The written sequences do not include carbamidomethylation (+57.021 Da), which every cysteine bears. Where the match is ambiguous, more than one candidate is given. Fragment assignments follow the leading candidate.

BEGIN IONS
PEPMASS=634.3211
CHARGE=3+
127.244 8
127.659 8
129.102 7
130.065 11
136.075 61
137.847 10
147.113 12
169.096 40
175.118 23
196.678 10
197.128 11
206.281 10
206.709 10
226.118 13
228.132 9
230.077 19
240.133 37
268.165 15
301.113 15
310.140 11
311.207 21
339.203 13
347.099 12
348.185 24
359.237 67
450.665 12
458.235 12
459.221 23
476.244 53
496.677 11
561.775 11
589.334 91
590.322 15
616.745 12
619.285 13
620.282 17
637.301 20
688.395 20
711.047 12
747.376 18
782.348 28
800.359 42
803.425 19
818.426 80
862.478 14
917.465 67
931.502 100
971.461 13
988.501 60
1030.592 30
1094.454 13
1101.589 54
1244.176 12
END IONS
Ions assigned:
y1-H2O 129.102
Imm-Y 136.075
y1 147.113
int(ND) 230.077
int(AND) 301.113
y3 348.185
y4-H2O 458.235
y4-NH3 459.221
y4 476.244
y5 589.334
b5-H2O 619.285
b5-NH3 620.282
b5 637.301
y6 688.395
b6-H2O 782.348
b6 800.359
y7 803.425
y8 917.465
y9-NH3 971.461
y9 988.501
y10 1101.589
Peptide call: QLTFM[Oxidation]YLANDVIQNSK
Confidence in the match: high, 99%
Modified residues: oxidation on M5
Molecular formula: C84H133N21O27S
Calculated mass: 1899.9400 Da
Error: +0.7 ppm
Explained intensity: 50%
Cleavages seen: 10 of 15
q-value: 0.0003
Observed mass: 1899.941 Da

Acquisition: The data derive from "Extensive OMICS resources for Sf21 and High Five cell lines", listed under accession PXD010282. The study covers Spodoptera frugiperda and Trichoplusia ni. The sample: strain: High Five; material: cells; extract: tryptic peptides, high pH reversed-phase prefractionated; method: MaxQuant Andromeda peak list, HCD FTMS. Proteins were digested with trypsin. These are deconvoluted peaks, so an ion of higher charge, the precursor included, can appear at its 1+ m/z.